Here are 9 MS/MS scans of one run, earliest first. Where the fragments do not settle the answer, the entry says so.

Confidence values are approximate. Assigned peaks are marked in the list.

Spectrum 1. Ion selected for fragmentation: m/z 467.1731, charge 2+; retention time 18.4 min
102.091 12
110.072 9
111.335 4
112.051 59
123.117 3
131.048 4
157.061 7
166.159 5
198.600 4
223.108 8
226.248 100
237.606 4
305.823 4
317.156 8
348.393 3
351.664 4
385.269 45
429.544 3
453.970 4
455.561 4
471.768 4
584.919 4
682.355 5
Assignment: no reliable match
Precursor neutral mass: 932.332 Da

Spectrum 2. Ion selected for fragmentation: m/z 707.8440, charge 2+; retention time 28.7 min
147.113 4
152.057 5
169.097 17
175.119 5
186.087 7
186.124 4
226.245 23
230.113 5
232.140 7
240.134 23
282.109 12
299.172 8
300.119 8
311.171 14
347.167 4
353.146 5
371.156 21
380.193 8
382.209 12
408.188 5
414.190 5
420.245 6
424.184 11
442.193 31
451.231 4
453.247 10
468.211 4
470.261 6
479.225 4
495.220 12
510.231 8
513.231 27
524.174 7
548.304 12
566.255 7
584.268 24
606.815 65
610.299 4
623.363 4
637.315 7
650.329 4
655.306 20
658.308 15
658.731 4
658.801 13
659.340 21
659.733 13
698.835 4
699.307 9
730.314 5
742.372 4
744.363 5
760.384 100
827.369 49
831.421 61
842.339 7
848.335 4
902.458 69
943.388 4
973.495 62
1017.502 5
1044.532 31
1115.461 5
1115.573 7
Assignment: no peptide assigned
Precursor neutral mass: 1413.673 Da

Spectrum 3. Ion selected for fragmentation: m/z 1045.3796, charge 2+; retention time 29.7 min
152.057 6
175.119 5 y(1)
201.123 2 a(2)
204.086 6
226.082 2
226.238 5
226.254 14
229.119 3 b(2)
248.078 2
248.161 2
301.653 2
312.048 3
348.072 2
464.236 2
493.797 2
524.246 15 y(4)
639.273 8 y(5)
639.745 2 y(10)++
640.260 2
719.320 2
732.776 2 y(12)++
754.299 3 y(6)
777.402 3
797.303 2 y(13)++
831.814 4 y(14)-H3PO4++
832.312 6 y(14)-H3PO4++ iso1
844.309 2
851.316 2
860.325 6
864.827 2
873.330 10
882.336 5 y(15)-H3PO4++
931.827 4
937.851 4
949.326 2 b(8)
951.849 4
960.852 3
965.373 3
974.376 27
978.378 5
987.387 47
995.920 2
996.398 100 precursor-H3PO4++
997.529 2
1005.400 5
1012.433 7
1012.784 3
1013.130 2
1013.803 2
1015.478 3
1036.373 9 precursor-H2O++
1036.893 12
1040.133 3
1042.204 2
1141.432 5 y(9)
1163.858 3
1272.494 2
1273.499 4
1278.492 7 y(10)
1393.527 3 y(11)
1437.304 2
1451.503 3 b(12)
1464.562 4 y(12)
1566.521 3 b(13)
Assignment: VETS(ph)EADHEEEDDGYER
ID confidence: 95%
Modified residues: phosphorylation on S4 | Precursor error: +0.6 ppm | Intensity explained: 46% | Precursor neutral mass: 2088.745 Da | Order taken from the database: V1-E2, T3-S4, G14-E16

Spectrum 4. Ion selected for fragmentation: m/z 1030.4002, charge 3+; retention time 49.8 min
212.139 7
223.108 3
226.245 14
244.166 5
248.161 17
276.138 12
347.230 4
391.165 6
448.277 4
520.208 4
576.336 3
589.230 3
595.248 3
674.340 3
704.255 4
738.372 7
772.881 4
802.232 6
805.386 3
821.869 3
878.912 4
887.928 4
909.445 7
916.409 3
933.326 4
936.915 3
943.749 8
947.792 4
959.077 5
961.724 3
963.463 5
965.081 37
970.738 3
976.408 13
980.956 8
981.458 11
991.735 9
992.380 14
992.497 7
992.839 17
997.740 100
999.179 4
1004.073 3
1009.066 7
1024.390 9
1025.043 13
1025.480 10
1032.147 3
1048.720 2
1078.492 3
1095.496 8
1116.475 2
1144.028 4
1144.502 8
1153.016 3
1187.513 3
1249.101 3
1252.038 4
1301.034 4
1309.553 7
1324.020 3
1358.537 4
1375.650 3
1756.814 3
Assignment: no confident match
Precursor neutral mass: 3088.179 Da

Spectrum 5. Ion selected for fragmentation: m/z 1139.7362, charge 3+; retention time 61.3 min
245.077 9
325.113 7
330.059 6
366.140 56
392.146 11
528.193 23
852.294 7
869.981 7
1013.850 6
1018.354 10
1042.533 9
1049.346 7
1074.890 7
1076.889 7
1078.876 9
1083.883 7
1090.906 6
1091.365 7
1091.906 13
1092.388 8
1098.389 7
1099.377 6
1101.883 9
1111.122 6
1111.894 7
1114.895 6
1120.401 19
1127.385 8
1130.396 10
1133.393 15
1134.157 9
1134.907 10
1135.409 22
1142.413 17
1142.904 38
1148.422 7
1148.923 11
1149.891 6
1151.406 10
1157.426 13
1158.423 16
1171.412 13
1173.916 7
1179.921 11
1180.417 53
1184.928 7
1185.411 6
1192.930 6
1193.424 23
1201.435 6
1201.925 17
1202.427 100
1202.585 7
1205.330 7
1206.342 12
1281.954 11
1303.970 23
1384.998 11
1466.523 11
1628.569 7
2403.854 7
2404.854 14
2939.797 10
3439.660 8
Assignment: no peptide assigned
Precursor neutral mass: 3416.187 Da

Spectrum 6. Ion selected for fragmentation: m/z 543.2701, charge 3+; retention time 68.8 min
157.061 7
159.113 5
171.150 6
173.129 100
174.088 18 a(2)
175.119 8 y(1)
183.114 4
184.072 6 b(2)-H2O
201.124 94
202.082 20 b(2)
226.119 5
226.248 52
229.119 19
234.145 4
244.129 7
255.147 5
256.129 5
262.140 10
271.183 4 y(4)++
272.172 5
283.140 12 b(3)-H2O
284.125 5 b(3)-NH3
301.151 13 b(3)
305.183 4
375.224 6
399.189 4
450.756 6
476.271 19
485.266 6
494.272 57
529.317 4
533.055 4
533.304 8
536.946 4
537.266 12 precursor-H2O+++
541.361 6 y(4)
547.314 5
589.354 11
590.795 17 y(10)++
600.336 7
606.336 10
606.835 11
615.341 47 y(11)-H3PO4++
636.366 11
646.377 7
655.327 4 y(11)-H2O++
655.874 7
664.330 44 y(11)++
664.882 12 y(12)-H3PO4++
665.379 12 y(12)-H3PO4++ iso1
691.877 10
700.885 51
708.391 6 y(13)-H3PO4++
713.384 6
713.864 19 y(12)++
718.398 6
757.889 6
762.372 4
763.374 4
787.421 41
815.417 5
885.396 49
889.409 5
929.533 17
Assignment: NSVFSNALSS(ph)PIRR
ID confidence: 70%
Other candidates: NSVFSNALS(ph)SPIRR (15%); something else (15%)
Precursor neutral mass: 1626.788 Da

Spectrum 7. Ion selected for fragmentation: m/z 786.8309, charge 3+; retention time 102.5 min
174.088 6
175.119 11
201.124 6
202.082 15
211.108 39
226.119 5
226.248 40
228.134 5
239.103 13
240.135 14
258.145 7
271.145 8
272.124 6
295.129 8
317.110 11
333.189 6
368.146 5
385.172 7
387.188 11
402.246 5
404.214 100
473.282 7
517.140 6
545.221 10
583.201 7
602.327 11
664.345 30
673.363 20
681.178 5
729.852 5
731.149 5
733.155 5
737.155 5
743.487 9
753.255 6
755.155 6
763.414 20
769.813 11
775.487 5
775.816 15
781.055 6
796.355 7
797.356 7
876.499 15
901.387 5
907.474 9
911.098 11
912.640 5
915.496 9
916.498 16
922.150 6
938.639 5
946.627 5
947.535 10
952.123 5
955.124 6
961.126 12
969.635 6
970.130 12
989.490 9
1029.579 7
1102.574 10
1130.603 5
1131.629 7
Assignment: not identified
Precursor neutral mass: 2357.471 Da
Seems to contain ions of: NSDIDPQEAQQTLEIAEANLR (3+), giving y(1) at 175.12, b(2) at 202.08, b(3) at 317.11, y(3) at 402.25, y(4) at 473.28, b(5) at 545.22, y(5) at 602.33, y(6) at 673.36

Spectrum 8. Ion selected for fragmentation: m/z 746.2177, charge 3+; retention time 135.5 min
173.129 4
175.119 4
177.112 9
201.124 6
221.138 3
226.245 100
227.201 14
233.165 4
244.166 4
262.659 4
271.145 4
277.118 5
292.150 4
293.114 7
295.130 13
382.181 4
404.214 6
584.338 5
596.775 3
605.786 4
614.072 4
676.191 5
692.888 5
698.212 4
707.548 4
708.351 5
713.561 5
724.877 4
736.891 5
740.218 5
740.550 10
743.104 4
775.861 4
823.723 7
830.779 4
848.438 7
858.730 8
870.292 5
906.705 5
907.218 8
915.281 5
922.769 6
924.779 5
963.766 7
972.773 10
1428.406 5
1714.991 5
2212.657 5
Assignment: no peptide assigned
Precursor neutral mass: 2235.631 Da

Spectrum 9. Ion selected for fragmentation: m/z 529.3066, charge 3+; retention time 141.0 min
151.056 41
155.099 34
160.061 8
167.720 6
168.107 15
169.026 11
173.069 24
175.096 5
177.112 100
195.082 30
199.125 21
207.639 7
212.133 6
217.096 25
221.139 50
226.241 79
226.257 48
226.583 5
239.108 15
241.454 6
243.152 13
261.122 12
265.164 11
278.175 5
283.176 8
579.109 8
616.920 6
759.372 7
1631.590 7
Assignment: unknown
Precursor neutral mass: 1584.898 Da

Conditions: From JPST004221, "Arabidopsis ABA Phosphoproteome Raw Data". In terms of species, the sample is from Arabidopsis thaliana. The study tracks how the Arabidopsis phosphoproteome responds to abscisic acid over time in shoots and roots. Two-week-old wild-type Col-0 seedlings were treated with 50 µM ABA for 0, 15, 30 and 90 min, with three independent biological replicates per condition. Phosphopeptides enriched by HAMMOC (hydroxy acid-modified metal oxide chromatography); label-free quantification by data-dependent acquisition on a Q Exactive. Sample details: strain: Col-0; genotype: wild type; material: shoot; treatment: abscisic acid (ABA); dose: 50 µM; time: 90 min; extract: phosphopeptide enrichment (HAMMOC). Digestion enzyme: trypsin. Mass spectrometer: Q Exactive. Fragmentation method: HCD.